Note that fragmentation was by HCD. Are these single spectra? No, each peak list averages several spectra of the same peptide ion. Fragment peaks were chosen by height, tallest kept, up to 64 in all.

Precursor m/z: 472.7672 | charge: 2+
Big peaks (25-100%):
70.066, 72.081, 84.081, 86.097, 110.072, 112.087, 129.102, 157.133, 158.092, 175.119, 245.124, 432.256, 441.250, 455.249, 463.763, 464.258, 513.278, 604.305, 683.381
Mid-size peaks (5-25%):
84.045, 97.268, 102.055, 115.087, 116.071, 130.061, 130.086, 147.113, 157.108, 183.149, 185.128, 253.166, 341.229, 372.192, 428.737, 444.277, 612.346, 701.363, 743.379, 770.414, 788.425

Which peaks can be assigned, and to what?
| m/z | ion |
|---|---|
| 72.081 | immonium V |
| 86.097 | immonium L/I |
| 112.087 | immonium R-NH3 |
| 157.108 | y1-H2O |
| 157.133 | a2 |
| 158.092 | y1-NH3 |
| 175.119 | y1 |
| 185.128 | b2 |
| 245.124 | y2-NH3 |
| 341.229 | b3 |
| 372.192 | y7-NH3 2+ |
| 428.737 | y8-NH3 2+ |
| 432.256 | y4 |
| 463.763 | prec-H2O 2+ |
| 464.258 | prec-NH3 2+ |
| 513.278 | b5 |
| 604.305 | y6 |
| 612.346 | b6 |
| 683.381 | b7 |
| 743.379 | y7-NH3 |
| 770.414 | b8 |

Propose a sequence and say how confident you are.
- ALRGDVASR 99%

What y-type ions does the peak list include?
y1, y4 and y6.

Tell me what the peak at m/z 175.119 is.
m/z 175.119, ion y1, the last residue (R), charge 1+.

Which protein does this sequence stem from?
RNA polymerase sigma factor RpoS (rpoS, P13445), residues 83 to 91.